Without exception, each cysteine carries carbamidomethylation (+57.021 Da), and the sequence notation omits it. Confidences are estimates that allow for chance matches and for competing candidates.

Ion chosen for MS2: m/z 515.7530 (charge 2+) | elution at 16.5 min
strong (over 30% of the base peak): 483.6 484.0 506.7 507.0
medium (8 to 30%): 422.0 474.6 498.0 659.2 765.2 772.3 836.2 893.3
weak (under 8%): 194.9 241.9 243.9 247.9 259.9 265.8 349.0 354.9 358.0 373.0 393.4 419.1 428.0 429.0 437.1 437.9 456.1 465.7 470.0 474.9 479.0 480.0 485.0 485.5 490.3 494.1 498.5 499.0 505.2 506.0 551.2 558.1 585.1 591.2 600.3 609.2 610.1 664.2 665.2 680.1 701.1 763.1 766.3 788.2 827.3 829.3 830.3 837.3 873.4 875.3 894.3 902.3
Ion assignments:
m/z 422.0: y4
m/z 551.2: y5
m/z 664.2: y6
m/z 765.2: y7
m/z 836.2: y8
m/z 893.3: y9
m/z 194.9: b2
m/z 480.0: b5
m/z 609.2: b6
m/z 680.1: b7
m/z 827.3: b8
m/z 875.3: y9-H2O
m/z 247.9: b3-H2O
m/z 349.0: b4-H2O
m/z 591.2: b6-H2O
m/z 507.0: precursor-H2O++
m/z 610.1: b6 isotope
m/z 665.2: y6 isotope
m/z 766.3: y7 isotope
m/z 837.3: y8 isotope
m/z 894.3: y9 isotope
Candidate: HGATLEAM(+15.99)GK (50%); alternatively HGATIEAM(+15.99)GK (50%)
Leucine and isoleucine cannot be told apart here.
Precursor neutral mass: 1029.491 Da

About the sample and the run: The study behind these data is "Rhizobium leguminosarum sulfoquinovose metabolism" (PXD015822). The material is from Rhizobium cf. leguminosarum. Whole-cell lysates in SDS buffer, acetone precipitation, urea/thiourea resuspension, TCEP reduction, chloroacetamide alkylation, overnight trypsin digestion, C18 StageTip cleanup; label-free DDA on LTQ Orbitrap Elite. Sample details: material: whole cell lysate; treatment: sulfoquinovose. Protease: trypsin. Fragmentation was carried out by CID, with LTQ Orbitrap Elite as the instrument. Fragment m/z values are accurate only to about 0.5.